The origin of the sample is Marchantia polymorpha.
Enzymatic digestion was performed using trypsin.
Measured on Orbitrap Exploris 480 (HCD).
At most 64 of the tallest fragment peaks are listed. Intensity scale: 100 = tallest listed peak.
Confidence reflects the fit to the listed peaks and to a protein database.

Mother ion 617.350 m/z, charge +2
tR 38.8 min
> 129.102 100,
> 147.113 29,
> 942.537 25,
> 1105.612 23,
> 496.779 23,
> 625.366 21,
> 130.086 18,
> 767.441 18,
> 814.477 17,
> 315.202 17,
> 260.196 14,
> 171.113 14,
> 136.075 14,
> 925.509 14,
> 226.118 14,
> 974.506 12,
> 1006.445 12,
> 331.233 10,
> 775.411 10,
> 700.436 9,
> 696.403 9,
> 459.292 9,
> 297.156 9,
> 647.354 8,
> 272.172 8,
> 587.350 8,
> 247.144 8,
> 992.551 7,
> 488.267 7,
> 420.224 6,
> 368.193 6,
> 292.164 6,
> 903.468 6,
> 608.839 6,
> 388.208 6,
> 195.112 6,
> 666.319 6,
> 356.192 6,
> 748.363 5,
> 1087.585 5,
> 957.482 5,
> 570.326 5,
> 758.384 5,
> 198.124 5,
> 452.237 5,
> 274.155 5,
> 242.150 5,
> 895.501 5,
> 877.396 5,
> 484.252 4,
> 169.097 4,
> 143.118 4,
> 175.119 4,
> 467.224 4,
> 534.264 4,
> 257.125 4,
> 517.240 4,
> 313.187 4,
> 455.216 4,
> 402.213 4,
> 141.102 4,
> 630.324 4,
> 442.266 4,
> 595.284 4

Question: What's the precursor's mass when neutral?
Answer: Applying (m/z − 1.00728) × 2 yields 1232.685 Da.

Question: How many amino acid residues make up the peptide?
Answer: The peptide has 10 residues.

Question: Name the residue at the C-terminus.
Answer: K, lysine.

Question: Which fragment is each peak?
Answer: 147.11 [y1], 260.20 [y2], 331.23 [y3], 459.29 [y4], 587.35 [y5], 700.44 [y6], 814.48 [y7], 942.54 [y8], 292.16 [b2], 420.22 [b3], 534.26 [b4], 647.35 [b5], 775.41 [b6], 388.21 [b6(2+)], 903.47 [b7], 452.24 [b7(2+)], 974.51 [b8], 1087.59 [b9], 129.10 [y1-H2O], 130.09 [y1-NH3], 442.27 [y4-NH3], 570.33 [y5-NH3], 925.51 [y8-NH3], 274.16 [b2-H2O], 402.21 [b3-H2O], 517.24 [b4-NH3], 630.32 [b5-NH3], 758.38 [b6-NH3], 957.48 [b8-NH3], 608.84 [precursor-NH3(2+)], 242.15 [int(LQ)], 257.13 [int(QQ)], 313.19 [int(QAL)], 356.19 [int(QNL)], 484.25 [int(QNLQ)], 136.08 [immonium Y]

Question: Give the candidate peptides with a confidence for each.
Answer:
- KYQNLQQALK | very strong, 99%